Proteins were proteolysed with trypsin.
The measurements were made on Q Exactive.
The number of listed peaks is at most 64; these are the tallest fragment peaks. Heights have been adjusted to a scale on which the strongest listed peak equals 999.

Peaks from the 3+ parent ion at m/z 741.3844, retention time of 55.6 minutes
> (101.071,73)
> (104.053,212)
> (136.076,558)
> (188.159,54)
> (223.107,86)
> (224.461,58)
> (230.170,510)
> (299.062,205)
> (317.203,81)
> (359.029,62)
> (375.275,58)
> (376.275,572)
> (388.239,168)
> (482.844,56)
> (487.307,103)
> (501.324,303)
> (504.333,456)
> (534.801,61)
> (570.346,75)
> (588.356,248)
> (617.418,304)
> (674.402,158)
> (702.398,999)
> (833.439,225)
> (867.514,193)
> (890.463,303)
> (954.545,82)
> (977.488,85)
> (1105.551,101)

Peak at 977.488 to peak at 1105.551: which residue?
A residue mass of 128.059, that of glutamine (Q), matches the observed gap of 128.063.

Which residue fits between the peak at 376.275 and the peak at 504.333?
The distance between the peaks is 128.058, which fits the residue mass of glutamine (Q), 128.059.

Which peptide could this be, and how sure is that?
(tmt)-SALSNMGSQYSSYLQK(tmt)
Match confidence: 99%

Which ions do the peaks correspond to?
mz,ion
376.275,y1
504.333,y2
617.418,y3
867.514,y5
954.545,y6
317.203,b1
388.239,b2
501.324,b3
588.356,b4
702.398,b5
833.439,b6
890.463,b7
977.488,b8
1105.551,b9
487.307,y2-NH3
570.346,b4-H2O
674.402,a5
101.071,immonium Q
104.053,immonium M
136.076,immonium Y
230.170,whole tag

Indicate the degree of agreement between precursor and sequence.
Calculation gives m/z 741.3891, hence an error of -6.3 ppm.

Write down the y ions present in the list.
y1, y2, y3, y5 and y6.

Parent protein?
Troponin T type 3b (Skeletal, fast) isoform X2 (tnnt3b, A0AB32TXX1), residues 189 to 204.

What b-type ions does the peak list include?
b1, b2, b3, b4, b5, b6, b7, b8 and b9.